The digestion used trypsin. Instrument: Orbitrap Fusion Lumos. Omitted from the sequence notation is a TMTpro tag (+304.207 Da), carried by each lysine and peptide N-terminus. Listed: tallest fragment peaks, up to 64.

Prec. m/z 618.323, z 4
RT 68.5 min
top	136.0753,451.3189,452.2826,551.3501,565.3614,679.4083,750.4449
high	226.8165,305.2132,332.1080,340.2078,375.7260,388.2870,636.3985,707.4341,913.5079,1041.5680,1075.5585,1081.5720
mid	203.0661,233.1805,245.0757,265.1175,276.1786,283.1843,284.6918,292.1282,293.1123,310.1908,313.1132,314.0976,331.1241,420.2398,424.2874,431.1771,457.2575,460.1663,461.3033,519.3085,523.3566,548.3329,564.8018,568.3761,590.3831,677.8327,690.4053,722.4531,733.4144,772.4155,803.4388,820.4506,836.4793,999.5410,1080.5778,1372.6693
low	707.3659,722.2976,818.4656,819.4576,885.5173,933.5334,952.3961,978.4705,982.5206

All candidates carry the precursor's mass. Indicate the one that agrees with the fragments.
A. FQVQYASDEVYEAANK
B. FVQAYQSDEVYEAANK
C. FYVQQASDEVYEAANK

Answer: B
Matched b and y ion counts: 11 for A, 14 for B and 10 for C.

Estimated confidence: 99%
Marked peaks: 750.4449 (b4+); 136.0753 (imm. Y); 551.3501 (b2+); 565.3614 (y2+); 679.4083 (b3+); 452.2826 (b1+); 451.3189 (y1+); 636.3985 (y3+); 913.5079 (b5+); 707.4341 (y4+); 305.2132 (tag ion); 332.1080 (int SDE); 1041.5680 (b6+); 292.1282 (int YQ); 293.1123 (int YE); 836.4793 (y5+); 548.3329 (y2-NH3+); 245.0757 (int DE); 999.5410 (y6+); 460.1663 (int QSDE); 203.0661 (int SD); 431.1771 (int SDEV); 424.2874 (a1+); 733.4144 (b4-NH3+); 313.1132 (int QSD-H2O); 314.0976 (int SDE-H2O); 283.1843 (y2++); 523.3566 (a2+); 331.1241 (int QSD); 722.4531 (a4+); 690.4053 (y4-NH3+); 310.1908 (y3-NH3++); 265.1175 (int YE-CO); 1372.6693 (b9+); 885.5173 (a5+); 819.4576 (y5-NH3+); 818.4656 (y5-H2O+); 982.5206 (y6-NH3+)